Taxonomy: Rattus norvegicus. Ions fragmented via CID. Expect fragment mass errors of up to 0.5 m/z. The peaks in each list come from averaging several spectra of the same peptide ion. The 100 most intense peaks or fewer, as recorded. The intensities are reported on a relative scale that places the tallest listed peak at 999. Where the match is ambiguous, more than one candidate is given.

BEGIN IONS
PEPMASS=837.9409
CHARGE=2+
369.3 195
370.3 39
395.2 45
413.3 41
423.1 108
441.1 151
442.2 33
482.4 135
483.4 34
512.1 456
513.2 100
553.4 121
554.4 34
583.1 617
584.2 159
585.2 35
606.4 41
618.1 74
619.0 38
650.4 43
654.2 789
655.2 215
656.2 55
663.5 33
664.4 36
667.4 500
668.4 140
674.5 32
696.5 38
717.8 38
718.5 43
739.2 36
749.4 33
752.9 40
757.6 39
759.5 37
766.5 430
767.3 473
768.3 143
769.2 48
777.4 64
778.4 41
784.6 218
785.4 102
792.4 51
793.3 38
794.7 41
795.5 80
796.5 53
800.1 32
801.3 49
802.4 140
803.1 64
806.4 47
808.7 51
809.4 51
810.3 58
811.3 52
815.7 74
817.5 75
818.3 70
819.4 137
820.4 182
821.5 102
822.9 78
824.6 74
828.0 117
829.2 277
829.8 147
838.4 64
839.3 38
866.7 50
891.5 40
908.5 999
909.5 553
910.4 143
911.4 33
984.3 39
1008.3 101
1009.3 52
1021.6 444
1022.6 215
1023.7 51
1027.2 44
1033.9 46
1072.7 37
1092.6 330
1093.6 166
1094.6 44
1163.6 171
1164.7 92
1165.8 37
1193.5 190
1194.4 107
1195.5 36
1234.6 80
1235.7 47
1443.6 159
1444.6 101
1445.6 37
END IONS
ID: C(+39.99)PSIAAAIAAVNALHGR
Confidence: confident
Other candidates: none found
Bond coverage: 10 of 16
Peak annotations:
* 369.3 = y3+
* 370.3 = y3+ 13C
* 423.1 = b4-H2O+
* 441.1 = b4+
* 442.2 = b4+ 13C
* 482.4 = y4+
* 483.4 = y4+ 13C
* 512.1 = b5+
* 513.2 = b5+ 13C
* 553.4 = y5+
* 554.4 = y5+ 13C
* 583.1 = b6+
* 584.2 = b6+ 13C
* 654.2 = b7+
* 655.2 = b7+ 13C
* 667.4 = y6+
* 668.4 = y6+ 13C
* 766.5 = y7+ or y16++
* 767.3 = b8+
* 768.3 = b8+ 13C
* 819.4 = y8-H2O+
* 820.4 = b9-H2O+ or y8-NH3+
* 829.2 = p-H2O++
* 908.5 = y9+
* 909.5 = y9+ 13C
* 1008.3 = b11+
* 1009.3 = b11+ 13C
* 1021.6 = y10+
* 1022.6 = y10+ 13C
* 1092.6 = y11+
* 1093.6 = y11+ 13C
* 1163.6 = y12+
* 1164.7 = y12+ 13C
* 1193.5 = b13+
* 1194.4 = b13+ 13C
* 1234.6 = y13+
* 1235.7 = y13+ 13C
* 1443.6 = b15+
* 1444.6 = b15+ 13C